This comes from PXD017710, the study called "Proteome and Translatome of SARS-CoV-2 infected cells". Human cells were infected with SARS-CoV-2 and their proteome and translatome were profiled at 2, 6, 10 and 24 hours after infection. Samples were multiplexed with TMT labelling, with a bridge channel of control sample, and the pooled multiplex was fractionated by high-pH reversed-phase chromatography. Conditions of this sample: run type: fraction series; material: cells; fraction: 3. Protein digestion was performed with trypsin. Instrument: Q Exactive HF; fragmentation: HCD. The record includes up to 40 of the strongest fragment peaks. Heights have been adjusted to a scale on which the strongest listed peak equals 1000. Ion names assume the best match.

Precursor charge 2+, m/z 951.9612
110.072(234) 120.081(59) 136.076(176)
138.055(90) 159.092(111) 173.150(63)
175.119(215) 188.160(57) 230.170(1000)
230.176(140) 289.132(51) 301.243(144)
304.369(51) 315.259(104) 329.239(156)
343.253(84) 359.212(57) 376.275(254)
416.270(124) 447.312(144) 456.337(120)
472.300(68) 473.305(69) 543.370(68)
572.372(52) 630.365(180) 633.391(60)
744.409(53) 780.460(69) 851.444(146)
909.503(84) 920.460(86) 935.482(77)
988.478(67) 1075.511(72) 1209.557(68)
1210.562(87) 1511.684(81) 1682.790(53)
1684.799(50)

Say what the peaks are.
136.08 Imm-Y
175.12 y1
230.17 tag ion
289.13 y2-17
301.24 a1
329.24 b1
416.27 b2
630.37 b4
744.41 b5
851.44 y7-64
988.48 b7
1075.51 b8
1209.56 y10-64
1210.56 y10-64+i

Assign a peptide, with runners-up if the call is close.
[TMT6plex]-VSVDNEDSYM[Oxidation]LVMR, fairly confident, 90%; else [TMT6plex]-VSVDNEDSYMLVM[Oxidation]R, doubtful, 10%
These differ only in where the modification sits.